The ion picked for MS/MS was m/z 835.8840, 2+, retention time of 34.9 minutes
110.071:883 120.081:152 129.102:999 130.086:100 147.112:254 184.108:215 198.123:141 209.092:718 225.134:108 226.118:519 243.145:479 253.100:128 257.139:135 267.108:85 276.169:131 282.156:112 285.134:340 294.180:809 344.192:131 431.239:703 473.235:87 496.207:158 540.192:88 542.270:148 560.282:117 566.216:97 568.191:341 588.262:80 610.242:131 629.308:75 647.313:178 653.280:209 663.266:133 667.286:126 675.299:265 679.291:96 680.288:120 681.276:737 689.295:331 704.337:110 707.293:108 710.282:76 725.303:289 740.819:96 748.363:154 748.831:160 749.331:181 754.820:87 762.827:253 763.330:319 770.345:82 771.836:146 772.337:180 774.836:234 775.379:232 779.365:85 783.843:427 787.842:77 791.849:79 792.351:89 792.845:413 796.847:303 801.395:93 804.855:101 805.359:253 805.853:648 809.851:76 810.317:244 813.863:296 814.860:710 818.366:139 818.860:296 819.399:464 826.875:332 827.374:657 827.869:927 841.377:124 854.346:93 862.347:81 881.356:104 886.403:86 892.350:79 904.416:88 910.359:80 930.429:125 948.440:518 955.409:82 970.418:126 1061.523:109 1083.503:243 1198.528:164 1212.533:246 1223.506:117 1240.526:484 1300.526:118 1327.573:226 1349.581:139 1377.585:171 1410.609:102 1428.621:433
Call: NKTEDLEATSEHFK + a sodium ion in place of a proton (+21.982 Da) (site open) (prob. 90%)
Source protein: Vesicle-associated membrane protein 8 (VAMP8, Q9BV40); Residues: 46-59
Assigned peaks:
y1: 147.112
y2: 294.180
y3: 431.239
y4: 560.282
y5: 647.313
y6: 748.363
y7: 819.399
y8: 970.418
y9: 1083.503
y10: 1198.528
y11: 1327.573
y12: 1428.621
b2: 243.145
b3: 344.192
b4: 473.235
b5: 588.262
b11: 1240.526
b12: 1377.585
b12++: 689.295
b13++: 762.827
y1-H2O: 129.102
y1-NH3: 130.086
y2-H2O: 276.169
y4-H2O: 542.270
y5-H2O: 629.308
y12-H2O: 1410.609
y13-NH3++: 770.345
b2-H2O: 225.134
b2-NH3: 226.118
b11-NH3: 1223.506
b12-H2O++: 680.288
a11: 1212.533
p-H2O++: 826.875
p-NH3++: 827.374
imm H: 110.071
imm F: 120.081
b13++ iso1: 763.330
p-NH3++ iso1: 827.869

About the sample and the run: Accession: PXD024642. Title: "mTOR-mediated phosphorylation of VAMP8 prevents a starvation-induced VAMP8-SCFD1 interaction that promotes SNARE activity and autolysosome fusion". This sample is of Homo sapiens origin. The proteins had been digested by trypsin. Acquisition: HCD on LTQ Orbitrap.